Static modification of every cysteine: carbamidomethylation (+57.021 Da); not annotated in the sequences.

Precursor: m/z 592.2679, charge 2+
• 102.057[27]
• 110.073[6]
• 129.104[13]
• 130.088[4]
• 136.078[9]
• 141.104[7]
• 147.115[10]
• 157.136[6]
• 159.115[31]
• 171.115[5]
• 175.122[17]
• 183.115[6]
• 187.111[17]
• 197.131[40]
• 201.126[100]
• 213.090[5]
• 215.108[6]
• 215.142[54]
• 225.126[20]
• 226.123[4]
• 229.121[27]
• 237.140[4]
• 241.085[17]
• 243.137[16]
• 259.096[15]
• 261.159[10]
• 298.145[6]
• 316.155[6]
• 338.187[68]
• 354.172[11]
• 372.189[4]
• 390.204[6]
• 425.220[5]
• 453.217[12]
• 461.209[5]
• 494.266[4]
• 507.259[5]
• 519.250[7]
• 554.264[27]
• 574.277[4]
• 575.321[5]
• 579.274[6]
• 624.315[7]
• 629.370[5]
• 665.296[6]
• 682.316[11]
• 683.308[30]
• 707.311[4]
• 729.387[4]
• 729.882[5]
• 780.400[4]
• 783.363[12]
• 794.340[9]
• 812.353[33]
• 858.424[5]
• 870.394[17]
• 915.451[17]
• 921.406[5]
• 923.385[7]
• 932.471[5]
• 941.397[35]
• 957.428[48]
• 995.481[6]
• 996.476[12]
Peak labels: 175.122 (y1) | 338.187 (y2) | 453.217 (y3) | 554.264 (y4) | 683.308 (y5) | 812.353 (y6) | 941.397 (y7) | 243.137 (b2) | 665.296 (y5-H2O) | 794.340 (y6-H2O) | 923.385 (y7-H2O) | 225.126 (b2-H2O) | 354.172 (b3-H2O) | 102.057 (a1) | 215.142 (a2) | 241.085 (internal EE-H2O) | 259.096 (internal EE) | 136.078 (imm Y)
Best match: ELEEETDYR (confidence 0.99)
PTMs: none
Intensity explained: 44%
Bond coverage: 7 of 8
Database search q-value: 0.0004
Residues whose order the peaks leave open: E1-L2

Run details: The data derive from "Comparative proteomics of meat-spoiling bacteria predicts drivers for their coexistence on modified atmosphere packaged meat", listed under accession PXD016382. The protease used was trypsin. Acquisition details: instrument Q Exactive HF-X, fragmentation HCD.